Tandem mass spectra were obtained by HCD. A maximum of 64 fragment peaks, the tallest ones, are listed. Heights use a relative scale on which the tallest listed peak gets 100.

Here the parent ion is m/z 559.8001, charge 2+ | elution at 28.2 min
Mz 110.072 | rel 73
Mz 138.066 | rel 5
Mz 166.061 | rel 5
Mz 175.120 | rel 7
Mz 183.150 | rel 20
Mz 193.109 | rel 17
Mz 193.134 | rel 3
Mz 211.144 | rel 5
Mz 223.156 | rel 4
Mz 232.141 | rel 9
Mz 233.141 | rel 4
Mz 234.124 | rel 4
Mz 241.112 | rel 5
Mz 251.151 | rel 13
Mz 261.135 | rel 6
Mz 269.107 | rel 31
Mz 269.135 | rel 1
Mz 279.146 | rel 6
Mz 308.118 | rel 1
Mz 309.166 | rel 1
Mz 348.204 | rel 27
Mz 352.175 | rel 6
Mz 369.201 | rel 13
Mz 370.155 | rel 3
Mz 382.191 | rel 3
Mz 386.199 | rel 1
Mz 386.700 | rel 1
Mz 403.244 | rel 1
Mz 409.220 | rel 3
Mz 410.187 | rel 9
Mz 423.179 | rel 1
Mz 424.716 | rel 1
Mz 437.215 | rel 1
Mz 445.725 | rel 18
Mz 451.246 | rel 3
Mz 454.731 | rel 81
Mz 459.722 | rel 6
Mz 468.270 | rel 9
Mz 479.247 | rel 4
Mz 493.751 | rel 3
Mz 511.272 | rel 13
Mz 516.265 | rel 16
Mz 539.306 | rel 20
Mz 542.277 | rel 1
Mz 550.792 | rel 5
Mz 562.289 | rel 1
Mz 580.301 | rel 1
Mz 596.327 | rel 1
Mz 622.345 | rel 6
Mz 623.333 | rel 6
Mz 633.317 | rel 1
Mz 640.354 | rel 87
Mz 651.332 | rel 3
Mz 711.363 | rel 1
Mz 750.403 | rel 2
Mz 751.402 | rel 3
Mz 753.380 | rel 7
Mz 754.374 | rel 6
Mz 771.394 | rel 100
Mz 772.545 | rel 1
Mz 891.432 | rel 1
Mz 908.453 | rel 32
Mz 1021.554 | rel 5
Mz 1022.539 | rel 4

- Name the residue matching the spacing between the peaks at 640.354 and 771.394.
  Spacing 131.040 -> methionine (M), residue mass 131.040.

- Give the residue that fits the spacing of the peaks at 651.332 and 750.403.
  The spacing of 99.071 matches valine (V), whose residue mass is 99.068.

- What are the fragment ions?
  175.120 [y1]; 232.141 [y2]; 369.201 [y3]; 468.270 [y4]; 539.306 [y5]; 640.354 [y6]; 771.394 [y7]; 386.199 [y7++]; 908.453 [y8]; 454.731 [y8++]; 511.272 [y9++]; 211.144 [b2]; 348.204 [b3]; 479.247 [b4]; 651.332 [b6]; 750.403 [b7]; 352.175 [y3-NH3]; 451.246 [y4-NH3]; 622.345 [y6-H2O]; 623.333 [y6-NH3]; 753.380 [y7-H2O]; 754.374 [y7-NH3]; 891.432 [y8-NH3]; 445.725 [y8-H2O++]; 193.134 [b2-H2O]; 633.317 [b6-H2O]; 183.150 [a2]; 550.792 [parent-H2O++]; 223.156 [internal LH-CO]; 241.112 [internal HM-CO]; 251.151 [internal LH]; 269.107 [internal HM]; 370.155 [internal HMT]; 382.191 [internal LHM]; 409.220 [internal TAVH]; 110.072 [imm. H]

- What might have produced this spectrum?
  PLHMTAVHGR, probability 99%

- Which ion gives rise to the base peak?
  The peak at m/z 771.394 is assigned to y7, which represents the last 7 residues (MTAVHGR), charge 1+.